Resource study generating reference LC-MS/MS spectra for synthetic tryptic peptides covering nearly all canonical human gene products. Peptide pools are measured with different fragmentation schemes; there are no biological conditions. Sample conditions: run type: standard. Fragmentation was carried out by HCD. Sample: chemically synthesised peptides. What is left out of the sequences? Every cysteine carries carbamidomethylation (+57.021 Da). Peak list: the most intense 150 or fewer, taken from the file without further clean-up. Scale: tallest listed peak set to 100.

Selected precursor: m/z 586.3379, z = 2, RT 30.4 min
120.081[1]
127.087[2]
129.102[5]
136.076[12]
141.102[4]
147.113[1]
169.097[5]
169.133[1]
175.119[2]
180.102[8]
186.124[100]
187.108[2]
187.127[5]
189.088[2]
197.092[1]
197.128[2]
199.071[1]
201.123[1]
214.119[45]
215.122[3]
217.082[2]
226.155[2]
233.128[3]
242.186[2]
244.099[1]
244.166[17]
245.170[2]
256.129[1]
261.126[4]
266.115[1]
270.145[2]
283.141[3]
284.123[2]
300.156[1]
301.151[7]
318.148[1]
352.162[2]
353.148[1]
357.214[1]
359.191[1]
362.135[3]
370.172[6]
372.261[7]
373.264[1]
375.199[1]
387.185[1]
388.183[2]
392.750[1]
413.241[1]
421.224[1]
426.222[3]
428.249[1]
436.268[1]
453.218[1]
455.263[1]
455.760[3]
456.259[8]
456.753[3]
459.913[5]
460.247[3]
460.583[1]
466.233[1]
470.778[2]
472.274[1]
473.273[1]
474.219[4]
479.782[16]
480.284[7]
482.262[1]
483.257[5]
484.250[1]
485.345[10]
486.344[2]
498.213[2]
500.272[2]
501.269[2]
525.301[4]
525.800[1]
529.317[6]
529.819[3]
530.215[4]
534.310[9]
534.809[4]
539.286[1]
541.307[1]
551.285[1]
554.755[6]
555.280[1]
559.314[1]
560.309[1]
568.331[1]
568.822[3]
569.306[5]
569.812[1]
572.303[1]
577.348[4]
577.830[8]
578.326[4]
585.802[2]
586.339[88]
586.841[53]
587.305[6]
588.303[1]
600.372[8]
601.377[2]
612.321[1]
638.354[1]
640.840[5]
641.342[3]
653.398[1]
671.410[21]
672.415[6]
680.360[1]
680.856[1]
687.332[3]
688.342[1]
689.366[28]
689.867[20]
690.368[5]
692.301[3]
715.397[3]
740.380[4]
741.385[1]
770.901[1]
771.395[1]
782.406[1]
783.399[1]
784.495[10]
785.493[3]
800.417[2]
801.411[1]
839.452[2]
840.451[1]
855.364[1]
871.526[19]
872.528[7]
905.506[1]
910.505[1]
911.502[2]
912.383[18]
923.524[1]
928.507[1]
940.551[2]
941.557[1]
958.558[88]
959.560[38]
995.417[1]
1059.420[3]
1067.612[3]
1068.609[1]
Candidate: NVSSLADLKPK, confident
Share of listed intensity explained: 71%
Order not shown by the fragments: none
Interpreted peaks:
y1-H2O+ 129.10
y1+ 147.11
VS-H2O internal 169.10
a2+ 186.12
VS internal 187.11
a2+ isotope 187.13
b2-NH3+ 197.09
SL internal 201.12
b2+ 214.12
b2+ isotope 215.12
y2-H2O+ 226.16
LK internal 242.19
y2+ 244.17
y2+ isotope 245.17
b3-H2O+ 283.14
b3-NH3+ 284.12
LAD internal 300.16
b3+ 301.15
DLK internal 357.21
SSLA internal 359.19
b4-H2O+ 370.17
y3+ 372.26
y3+ isotope 373.26
SLAD internal 387.19
b4+ 388.18
y7++ 392.75
LADL internal 413.24
ADLK internal 428.25
y8++ 436.27
y9-H2O++ 470.78
a5+ 473.27
y9++ 479.78
y9++ isotope 480.28
b5-H2O+ 483.26
y4+ 485.35
y4+ isotope 486.34
b5+ 501.27
y10++ 529.32
y10++ isotope 529.82
b6-NH3+ 555.28
b6+ 572.30
p-NH3++ 577.83
p-NH3++ isotope 578.33
p++ 586.34
p++ isotope 586.84
y5+ 600.37
y5+ isotope 601.38
y6-H2O+ 653.40
y6+ 671.41
y6+ isotope 672.42
b7+ 687.33
b8-H2O+ 782.41
y7+ 784.50
y7+ isotope 785.49
b8+ 800.42
y8+ 871.53
y8+ isotope 872.53
b9-H2O+ 910.51
b9+ 928.51
y9-H2O+ 940.55
y9-H2O+ isotope 941.56
y9+ 958.56
y9+ isotope 959.56
Probably co-isolated: DTYPPSASVVGASVGGHR, charge 3, m/z 586.29; its peaks: y1+ 175.12, b2+ 217.08, y4+ 426.22, y6+ 612.32, y8+ 740.38, y9+ 839.45